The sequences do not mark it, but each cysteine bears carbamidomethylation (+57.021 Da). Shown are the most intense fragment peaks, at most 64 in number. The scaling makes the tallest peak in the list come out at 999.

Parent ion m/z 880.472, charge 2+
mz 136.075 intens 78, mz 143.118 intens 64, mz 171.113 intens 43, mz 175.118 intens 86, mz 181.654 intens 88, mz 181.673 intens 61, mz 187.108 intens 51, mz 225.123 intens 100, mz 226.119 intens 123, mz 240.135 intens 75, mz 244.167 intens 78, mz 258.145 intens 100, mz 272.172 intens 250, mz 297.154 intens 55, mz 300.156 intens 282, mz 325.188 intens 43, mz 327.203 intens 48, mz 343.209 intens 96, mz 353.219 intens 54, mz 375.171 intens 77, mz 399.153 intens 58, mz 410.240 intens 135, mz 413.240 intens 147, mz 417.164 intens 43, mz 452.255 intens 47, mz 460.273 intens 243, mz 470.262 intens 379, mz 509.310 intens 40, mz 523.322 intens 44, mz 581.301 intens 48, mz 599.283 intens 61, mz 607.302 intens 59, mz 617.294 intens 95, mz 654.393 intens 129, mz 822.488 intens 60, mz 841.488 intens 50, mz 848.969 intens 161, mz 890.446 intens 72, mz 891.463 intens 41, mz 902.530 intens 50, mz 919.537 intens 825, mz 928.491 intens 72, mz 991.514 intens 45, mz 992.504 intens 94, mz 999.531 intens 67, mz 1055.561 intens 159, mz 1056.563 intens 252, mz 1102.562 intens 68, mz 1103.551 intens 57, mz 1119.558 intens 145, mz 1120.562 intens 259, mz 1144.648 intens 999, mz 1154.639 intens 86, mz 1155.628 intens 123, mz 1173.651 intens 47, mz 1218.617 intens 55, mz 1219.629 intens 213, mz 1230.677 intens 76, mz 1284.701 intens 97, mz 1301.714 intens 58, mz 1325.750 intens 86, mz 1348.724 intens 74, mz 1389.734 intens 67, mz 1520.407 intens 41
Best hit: unknown
Measured neutral mass: 1758.929 Da

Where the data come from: Species: Mycobacterium tuberculosis H37Rv. Proteolytic enzyme: trypsin. Instrument | Orbitrap Eclipse.